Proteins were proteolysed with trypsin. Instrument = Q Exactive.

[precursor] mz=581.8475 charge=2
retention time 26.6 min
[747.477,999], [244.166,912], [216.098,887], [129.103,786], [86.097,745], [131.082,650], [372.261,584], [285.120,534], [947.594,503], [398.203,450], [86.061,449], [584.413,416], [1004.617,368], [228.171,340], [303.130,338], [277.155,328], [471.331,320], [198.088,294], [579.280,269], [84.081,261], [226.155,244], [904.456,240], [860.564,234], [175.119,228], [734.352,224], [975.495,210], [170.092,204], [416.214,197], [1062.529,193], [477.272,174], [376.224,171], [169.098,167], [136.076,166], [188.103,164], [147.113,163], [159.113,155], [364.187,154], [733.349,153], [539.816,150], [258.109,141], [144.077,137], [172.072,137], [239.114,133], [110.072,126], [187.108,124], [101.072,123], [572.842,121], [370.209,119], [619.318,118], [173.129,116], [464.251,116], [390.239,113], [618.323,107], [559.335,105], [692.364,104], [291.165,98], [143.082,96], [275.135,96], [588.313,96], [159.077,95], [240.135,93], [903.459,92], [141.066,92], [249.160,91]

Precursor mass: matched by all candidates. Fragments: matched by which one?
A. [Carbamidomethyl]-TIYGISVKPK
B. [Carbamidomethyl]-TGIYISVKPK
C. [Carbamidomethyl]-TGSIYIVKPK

Select C ([Carbamidomethyl]-TGSIYIVKPK). Matched ions (b and y): 7 for A, 9 for B and 15 for C.

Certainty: 0.85
Marked peaks: Imm-K-NH3 = 84.081 | Imm-L/I = 86.097 | y1-H2O = 129.103 | a1 = 131.082 | Imm-Y = 136.076 | y1 = 147.113 | b1 = 159.077 | a2 = 188.103 | b2-H2O = 198.088 | b2 = 216.098 | y2-H2O = 226.155 | int VK = 228.171 | y2 = 244.166 | int IY-CO = 249.160 | a3 = 275.135 | int IY = 277.155 | b3-H2O = 285.120 | b3 = 303.130 | int SIY = 364.187 | y3 = 372.261 | int YIV = 376.224 | int IYI = 390.239 | b4-H2O = 398.203 | b4 = 416.214 | y4 = 471.331 | int SIYI = 477.272 | precursor-H2O^2 = 572.842 | b5 = 579.280 | y5 = 584.413 | b6 = 692.364 | y6 = 747.477 | y7 = 860.564 | y8 = 947.594 | y9 = 1004.617